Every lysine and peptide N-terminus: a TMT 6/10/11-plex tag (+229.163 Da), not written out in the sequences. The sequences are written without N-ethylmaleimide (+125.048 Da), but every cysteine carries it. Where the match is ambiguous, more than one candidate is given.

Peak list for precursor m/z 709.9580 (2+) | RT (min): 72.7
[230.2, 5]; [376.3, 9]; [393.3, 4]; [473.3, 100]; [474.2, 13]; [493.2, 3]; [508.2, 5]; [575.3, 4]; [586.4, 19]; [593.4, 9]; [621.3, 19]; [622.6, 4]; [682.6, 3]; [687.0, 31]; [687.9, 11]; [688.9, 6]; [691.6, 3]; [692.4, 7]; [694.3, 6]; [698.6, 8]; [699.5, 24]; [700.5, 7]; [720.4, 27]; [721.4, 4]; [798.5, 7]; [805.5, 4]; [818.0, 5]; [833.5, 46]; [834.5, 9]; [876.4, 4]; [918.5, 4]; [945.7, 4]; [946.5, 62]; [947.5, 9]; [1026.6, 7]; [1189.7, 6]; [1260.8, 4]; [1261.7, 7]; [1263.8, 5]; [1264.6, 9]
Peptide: YVEVILPK, near certain, 99%
Molecular formula: C63[13C]8H117N11[15N]2O16
Calculated mass: 1417.8950 Da
Error: +4.5 ppm
Explained intensity: 73%
Source protein: Nuclear GTPase SLIP-GC (Nuggc, D3YWJ0)
Residues: 271-278
Species: Mus musculus
Order not fixed by the main ion series: V2-E3
Interpreted peaks:
[230.2, 5] <?>; [376.3, 9] <y1>; [393.3, 4] <b1>; [473.3, 100] <y2>; [474.2, 13] <?>; [493.2, 3] <?>; [508.2, 5] <?>; [575.3, 4] <?>; [586.4, 19] <y3>; [593.4, 9] <a3>; [621.3, 19] <b3>; [622.6, 4] <?>; [682.6, 3] <y4-NH3>; [687.0, 31] <?>; [687.9, 11] <?>; [688.9, 6] <?>; [691.6, 3] <?>; [692.4, 7] <a4>; [694.3, 6] <?>; [698.6, 8] <?>; [699.5, 24] <y4>; [700.5, 7] <y4 isotope>; [720.4, 27] <b4>; [721.4, 4] <b4 isotope>; [798.5, 7] <y5>; [805.5, 4] <a5>; [818.0, 5] <?>; [833.5, 46] <b5>; [834.5, 9] <b5 isotope>; [876.4, 4] <?>; [918.5, 4] <a6>; [945.7, 4] <?>; [946.5, 62] <b6>; [947.5, 9] <b6 isotope>; [1026.6, 7] <y7>; [1189.7, 6] <?>; [1260.8, 4] <?>; [1261.7, 7] <?>; [1263.8, 5] <?>; [1264.6, 9] <?>

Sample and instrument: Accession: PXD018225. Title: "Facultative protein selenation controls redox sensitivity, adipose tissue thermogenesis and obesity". Source organism: Mus musculus. Digestion enzyme: trypsin. Spectra were recorded on LTQ Orbitrap Velos using CID fragmentation. Fragment tolerance: 0.5 m/z.